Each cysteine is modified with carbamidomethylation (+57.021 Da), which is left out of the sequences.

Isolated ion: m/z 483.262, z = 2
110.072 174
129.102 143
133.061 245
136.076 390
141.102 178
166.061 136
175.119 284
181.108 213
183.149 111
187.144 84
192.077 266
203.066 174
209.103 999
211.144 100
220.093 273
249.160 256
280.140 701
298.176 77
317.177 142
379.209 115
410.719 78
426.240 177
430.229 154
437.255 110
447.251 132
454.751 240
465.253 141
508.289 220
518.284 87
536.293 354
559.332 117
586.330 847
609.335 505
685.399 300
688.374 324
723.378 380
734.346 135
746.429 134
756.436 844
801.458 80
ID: K[GG]NTAYVR
ID confidence: confident
Other candidates: none
Formula: C41H68N14O13
Calculated mass: 964.5090 Da
Share of listed intensity explained: 18%
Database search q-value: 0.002
Protein match: Amino acid transporters (A0A0F7SXP9)
Protein positions: 42-48
Taxon: Phaffia rhodozyma
Specificity: one end was not made by the enzyme
Matched peaks:
136.076 Imm-Y
175.119 y1
437.255 y3
508.289 y4
609.335 y5
723.378 y6

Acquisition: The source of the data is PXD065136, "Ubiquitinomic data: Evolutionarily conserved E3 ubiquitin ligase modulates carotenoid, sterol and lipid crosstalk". The origin of the sample is Phaffia rhodozyma. The protease used was trypsin. Which instrument and fragmentation? Q Exactive HF-X and HCD.